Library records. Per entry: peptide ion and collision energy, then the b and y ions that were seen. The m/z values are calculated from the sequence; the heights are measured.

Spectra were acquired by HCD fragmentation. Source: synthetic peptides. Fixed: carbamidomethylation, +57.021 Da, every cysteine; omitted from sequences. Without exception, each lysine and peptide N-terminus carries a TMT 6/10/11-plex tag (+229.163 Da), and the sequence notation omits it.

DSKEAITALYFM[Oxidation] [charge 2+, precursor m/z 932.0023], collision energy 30
166.05   120 (y1)
313.12   260 (y2)
345.20   50 (b1)
476.18   100 (y3)
551.83   110 (b6++)
589.27   20 (y4)
602.35   170 (b7++)
637.87   659 (b8++)
694.41   999 (b9++)
775.95   699 (b10++)
789.49   10 (b3)
849.48   230 (b11++)
918.53   20 (b4)
989.57   30 (b5)
1102.65   60 (b6)
1203.70   40 (b7)
1274.74   60 (b8)
1387.82   90 (b9)
1550.88   50 (b10)

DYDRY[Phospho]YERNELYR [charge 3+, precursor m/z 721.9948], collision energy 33
175.12   999 (y1)
338.18   100 (y2)
345.20   739 (b1)
390.20   120 (b4++)
425.73   290 (y6++)
451.27   390 (y3)
508.26   50 (b2)
571.78   70 (y8++)
580.31   90 (y4)
623.29   909 (b3)
657.77   120 (b7++)
694.35   240 (y5)
735.82   140 (b8++)
771.35   849 (y10++)
792.84   60 (b9++)
857.36   160 (b10++)
910.39   310 (y12++)
913.90   60 (b11++)
995.43   330 (b12++)
1314.52   40 (b7)

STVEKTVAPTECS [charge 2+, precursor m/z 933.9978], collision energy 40
106.05   20 (y1)
266.08   380 (y2)
317.20   290 (b1)
395.12   60 (y3)
418.25   320 (b2)
496.17   30 (y4)
517.32   250 (b3)
552.84   999 (b6++)
593.22   230 (y5)
602.37   869 (b7++)
637.89   669 (b8++)
646.36   350 (b4)
664.26   60 (y6)
686.42   40 (b9++)
736.94   60 (b10++)
801.46   60 (b11++)
881.48   10 (b12++)
1003.62   150 (b5)
1104.67   160 (b6)
1203.73   100 (b7)
1221.63   10 (y9)
1274.77   60 (b8)

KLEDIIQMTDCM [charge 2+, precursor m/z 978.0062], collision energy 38
310.09   416 (y2)
425.12   28 (y3)
526.16   28 (y4)
585.88   832 (b6++)
587.43   250 (b1)
649.91   999 (b7++)
700.51   83 (b2)
715.43   83 (b8++)
823.47   111 (b10++)
829.55   83 (b3)
944.58   860 (b4)
1057.67   333 (b5)
1170.75   250 (b6)
1298.81   139 (b7)